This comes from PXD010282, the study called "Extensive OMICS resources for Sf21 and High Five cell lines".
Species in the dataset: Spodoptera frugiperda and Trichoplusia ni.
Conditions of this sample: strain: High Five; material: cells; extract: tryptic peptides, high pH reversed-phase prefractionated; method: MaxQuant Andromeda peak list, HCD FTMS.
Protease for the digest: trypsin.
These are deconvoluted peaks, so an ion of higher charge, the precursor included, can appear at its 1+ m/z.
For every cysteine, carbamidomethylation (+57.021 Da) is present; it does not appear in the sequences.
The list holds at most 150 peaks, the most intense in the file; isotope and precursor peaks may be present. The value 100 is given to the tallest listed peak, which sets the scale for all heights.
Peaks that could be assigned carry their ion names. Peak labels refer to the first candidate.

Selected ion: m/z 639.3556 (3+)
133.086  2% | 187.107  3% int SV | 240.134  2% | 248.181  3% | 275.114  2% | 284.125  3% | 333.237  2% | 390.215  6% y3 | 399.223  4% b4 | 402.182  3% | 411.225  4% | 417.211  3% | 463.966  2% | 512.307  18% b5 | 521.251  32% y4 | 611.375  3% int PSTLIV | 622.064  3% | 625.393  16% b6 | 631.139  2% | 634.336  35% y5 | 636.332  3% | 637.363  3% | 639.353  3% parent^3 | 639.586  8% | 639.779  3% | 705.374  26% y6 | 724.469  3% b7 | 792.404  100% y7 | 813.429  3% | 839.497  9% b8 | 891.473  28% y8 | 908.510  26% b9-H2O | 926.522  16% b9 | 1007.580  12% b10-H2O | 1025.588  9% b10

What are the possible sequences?
IPSTLIVDSVVSALMNTR (99%)

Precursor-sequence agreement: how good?
The calculated m/z is 639.3556, so the error is +0.1 ppm.

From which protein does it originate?
Methylthioribose-1-phosphate isomerase (LOC113500626, A0A7E5W9F6, Trichoplusia ni), residues 219 to 236.